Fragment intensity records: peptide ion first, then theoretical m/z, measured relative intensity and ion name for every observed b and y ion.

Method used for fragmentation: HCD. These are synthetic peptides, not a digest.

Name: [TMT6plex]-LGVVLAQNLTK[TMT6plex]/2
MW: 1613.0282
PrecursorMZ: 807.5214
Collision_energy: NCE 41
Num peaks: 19
343.2543 37 b1+
376.2757 44 y1+
400.2757 77 b2+
477.3234 37 y2+
499.3441 100 b3+
590.4075 16 y3+
598.4125 75 b4+
704.4504 17 y4+
711.4966 41 b5+
782.5338 21 b6+
832.5090 10 y5+
903.5461 15 y6+
910.5923 10 b7+
1016.6302 9 y7+
1024.6353 10 b8+
1115.6986 6 y8+
1137.7194 3 b9+
1238.7670 1 b10+
1271.7885 4 y10+

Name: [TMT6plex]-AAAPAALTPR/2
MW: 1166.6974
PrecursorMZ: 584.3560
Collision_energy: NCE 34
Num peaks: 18
175.1190 22 y1+
272.1717 41 y2+
301.2073 68 b1+
363.2189 2 y7++
372.2444 67 b2+
373.2194 5 y3+
443.2816 100 b3+
486.3035 4 y4+
540.3343 4 b4+
557.3406 5 y5+
611.3714 32 b5+
628.3777 4 y6+
682.4086 72 b6+
725.4304 60 y7+
795.4926 32 b7+
796.4676 33 y8+
867.5047 37 y9+
896.5403 29 b8+

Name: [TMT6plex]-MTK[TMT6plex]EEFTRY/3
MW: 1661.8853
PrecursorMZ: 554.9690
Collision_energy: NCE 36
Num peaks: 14
182.0812 31 y1+
338.1823 9 y2+
361.2107 14 b1+
410.2618 17 b3++
439.2299 4 y3+
462.2584 7 b2+
474.7831 43 b4++
539.3044 100 b5++
586.2984 21 y4+
601.3243 9 y7++
612.8386 48 b6++
651.8482 26 y8++
663.3624 46 b7++
844.3835 10 y6+

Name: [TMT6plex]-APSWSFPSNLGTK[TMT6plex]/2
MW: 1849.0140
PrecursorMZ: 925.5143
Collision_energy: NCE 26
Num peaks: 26
301.2073 100 b1+
376.2757 17 y1+
398.2601 3 b2+
477.3234 7 y2+
485.2921 10 b3+
534.3448 26 y3+
546.8162 2 y8++
647.4290 9 y4+
671.3714 18 b4+
683.3718 2 y10++
758.4034 22 b5+
761.4719 3 y5+
775.4142 46 y12++
848.5039 5 y6+
905.4719 43 b6+
945.5566 83 y7+
1089.5566 2 b8+
1092.6251 19 y8+
1179.6571 24 y9+
1203.5996 5 b9+
1316.6836 8 b10+
1365.7365 8 y10+
1373.7051 3 b11+
1452.7684 3 y11+
1474.7528 5 b12+
1549.8212 52 y12+

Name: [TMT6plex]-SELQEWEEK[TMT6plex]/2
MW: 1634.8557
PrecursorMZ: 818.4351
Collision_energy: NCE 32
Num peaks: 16
317.2022 36 b1+
376.2757 94 y1+
446.2448 97 b2+
505.3183 64 y2+
559.3289 70 b3+
634.3609 61 y3+
687.3875 82 b4+
816.4301 100 b5+
820.4402 99 y4+
949.4828 62 y5+
1002.5094 39 b6+
1077.5414 48 y6+
1131.5520 59 b7+
1190.6255 41 y7+
1260.5946 47 b8+
1319.6681 27 y8+

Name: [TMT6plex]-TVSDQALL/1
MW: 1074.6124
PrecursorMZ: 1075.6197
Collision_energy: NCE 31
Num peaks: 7
331.2179 25 b1+
430.2863 29 b2+
517.3184 12 b3+
632.3453 100 b4+
760.4039 66 b5+
831.4410 86 b6+
944.5250 55 b7+

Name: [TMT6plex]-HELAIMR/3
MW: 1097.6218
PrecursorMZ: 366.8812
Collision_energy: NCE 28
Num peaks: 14
175.1190 44 y1+
184.1182 16 b1++
210.1254 2 y3++
248.6395 33 b2++
305.1815 20 b3++
306.1594 31 y2+
340.7001 6 b4++
367.2291 97 b1+
419.2435 46 y3+
490.2806 100 y4+
496.2717 86 b2+
609.3558 8 b3+
680.3929 7 b4+
732.4073 4 y6+

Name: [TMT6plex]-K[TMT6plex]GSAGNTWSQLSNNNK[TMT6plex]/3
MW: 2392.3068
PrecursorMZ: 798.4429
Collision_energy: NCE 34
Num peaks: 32
294.2177 2 b1++
302.6844 2 y3++
322.7284 2 b2++
366.2444 4 b3++
376.2757 32 y1+
401.7630 6 b4++
430.2737 4 b5++
459.7639 2 y6++
487.2952 34 b6++
490.3187 29 y2+
537.8190 84 b7++
587.4281 7 b1+
604.3616 33 y3+
630.8587 45 b8++
674.3747 54 b9++
718.4045 40 y4+
731.4816 3 b3+
738.4040 70 b10++
767.8942 4 y11++
794.9460 23 b11++
802.5187 4 b4+
805.4365 100 y5+
838.4620 8 b12++
859.5402 3 b5+
895.4835 3 b13++
918.5206 32 y6+
973.5831 12 b6+
1046.5792 14 y7+
1074.6307 12 b7+
1133.6112 19 y8+
1260.7101 3 b8+
1319.6906 4 y9+

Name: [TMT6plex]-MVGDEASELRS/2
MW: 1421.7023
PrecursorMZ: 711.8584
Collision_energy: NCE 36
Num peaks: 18
262.1510 9 y2+
361.2107 77 b1+
375.2350 100 y3+
460.2791 32 b2+
517.3006 9 b3+
591.3097 5 y5+
632.3275 82 b4+
659.3372 36 b10++
662.3468 32 y6+
761.3701 41 b5+
791.3893 64 y7+
832.4072 27 b6+
906.4163 5 y8+
919.4393 18 b7+
963.4378 27 y9+
1048.4818 50 b8+
1062.5062 32 y10+
1161.5659 9 b9+

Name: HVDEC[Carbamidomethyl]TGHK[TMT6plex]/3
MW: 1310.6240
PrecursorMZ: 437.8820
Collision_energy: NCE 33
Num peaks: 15
237.1346 32 b2+
257.1710 61 y2++
285.6817 24 y3++
336.2055 18 y4++
352.1616 10 b3+
376.2757 100 y1+
416.2209 29 y5++
480.7422 27 y6++
481.2041 17 b4+
513.3347 46 y2+
538.2556 73 y7++
570.3561 41 y3+
587.7899 46 y8++
671.4038 18 y4+
799.3040 12 b7+

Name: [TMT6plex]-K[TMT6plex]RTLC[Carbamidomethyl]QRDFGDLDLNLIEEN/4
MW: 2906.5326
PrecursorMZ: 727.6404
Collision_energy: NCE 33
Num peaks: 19
133.0608 17 y1+
262.1034 3 y2+
391.1460 2 y3+
506.2976 2 b8+++
612.6699 12 b11+++
650.3646 2 b12+++
688.7068 36 b13+++
726.4016 15 b14+++
758.9427 6 b8++
764.4159 100 b15+++
802.1105 49 b16+++
839.8052 8 b17+++
882.8195 12 b18+++
918.5012 3 b11++
925.8336 2 b19+++
1032.5566 3 b13++
1089.0988 1 b14++
1146.1201 9 b15++
1202.6622 3 b16++